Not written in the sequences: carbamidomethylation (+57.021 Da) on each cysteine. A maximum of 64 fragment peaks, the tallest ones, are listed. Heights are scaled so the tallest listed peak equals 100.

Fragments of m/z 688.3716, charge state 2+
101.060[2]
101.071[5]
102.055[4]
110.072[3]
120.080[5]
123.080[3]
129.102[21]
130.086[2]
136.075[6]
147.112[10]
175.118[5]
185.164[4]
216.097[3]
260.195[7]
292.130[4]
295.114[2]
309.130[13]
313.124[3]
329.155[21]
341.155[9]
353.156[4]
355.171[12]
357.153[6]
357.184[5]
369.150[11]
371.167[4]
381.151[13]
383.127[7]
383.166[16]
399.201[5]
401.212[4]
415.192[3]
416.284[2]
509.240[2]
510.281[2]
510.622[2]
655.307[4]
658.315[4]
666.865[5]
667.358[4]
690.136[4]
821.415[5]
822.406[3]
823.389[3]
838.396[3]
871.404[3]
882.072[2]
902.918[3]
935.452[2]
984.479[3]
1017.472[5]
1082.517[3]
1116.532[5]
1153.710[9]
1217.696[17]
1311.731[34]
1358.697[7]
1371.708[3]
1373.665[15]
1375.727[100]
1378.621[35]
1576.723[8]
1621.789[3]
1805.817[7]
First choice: [Carbamyl]-DM[Oxidation]RQTVAVGVIK (confidence 35%)
Interpreted peaks: Q immonium 101.07; y1-H2O 129.10; y1-NH3 130.09; y1 147.11; y2 260.20; y4 416.28; b9^2 509.24; b9 1017.47; b10 1116.53; y11 1217.70; p 1375.73

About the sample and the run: The study covers Homo sapiens and Mus musculus. Protein digestion was performed with trypsin. Fragment peaks have been charge-reduced to 1+ wherever their charge could be determined.